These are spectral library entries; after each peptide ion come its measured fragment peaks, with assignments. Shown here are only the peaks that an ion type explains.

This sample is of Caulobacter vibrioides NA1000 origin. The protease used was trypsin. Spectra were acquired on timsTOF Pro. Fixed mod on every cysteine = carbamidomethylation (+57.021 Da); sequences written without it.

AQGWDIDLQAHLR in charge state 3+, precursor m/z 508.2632
288.20 <13%> (y2); 359.13 <45%> (internal GWD); 417.73 <14%> (y7-H2O²⁺)
425.26 <27%> (y3); 496.30 <24%> (y4); 624.35 <100%> (y5)
737.44 <45%> (y6); 852.46 <40%> (y7); 965.55 <18%> (y8)
1080.57 <19%> (y9)
Posterior probability: 99%